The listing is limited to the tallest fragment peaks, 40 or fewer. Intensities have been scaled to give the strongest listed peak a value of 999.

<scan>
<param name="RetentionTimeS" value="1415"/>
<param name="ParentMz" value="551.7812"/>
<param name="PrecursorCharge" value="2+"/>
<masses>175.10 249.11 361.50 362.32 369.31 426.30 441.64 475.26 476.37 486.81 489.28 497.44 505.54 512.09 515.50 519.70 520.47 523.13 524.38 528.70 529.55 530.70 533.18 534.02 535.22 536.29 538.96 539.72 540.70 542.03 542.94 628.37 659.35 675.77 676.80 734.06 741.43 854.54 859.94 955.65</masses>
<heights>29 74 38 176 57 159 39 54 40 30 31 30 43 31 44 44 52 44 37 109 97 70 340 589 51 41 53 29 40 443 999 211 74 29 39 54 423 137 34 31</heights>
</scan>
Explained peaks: 175.10 = y1, 369.31 = y3, 426.30 = y4, 628.37 = y6, 741.43 = y7, 854.54 = y8, 955.65 = y9, 249.11 = b2, 475.26 = b4, 659.35 = b6-H2O, 362.32 = b3 or y7-H2O 2+, 542.94 = p-H2O 2+
Matches:
* M(+15.99)TIISDGPPR | 99%
Mods: oxidation on M1; Monoisotopic mass: 1101.5488 Da; Share of listed intensity explained: 49%; Bonds covered: 7 of 9; Precursor neutral mass: 1101.548 Da

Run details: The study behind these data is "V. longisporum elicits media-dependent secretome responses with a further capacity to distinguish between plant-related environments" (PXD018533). Sample source (organism): Verticillium longisporum. Sample details: strain: Vl43; material: culture supernatant (exoproteome); medium: simulated xylem medium; time: 4 days in test medium after 4 days pre-culture. The proteins underwent trypsin digestion. How were the spectra acquired? On LTQ Orbitrap Velos, using CID. Fragments were measured at unit resolution, so match them within 0.5 m/z.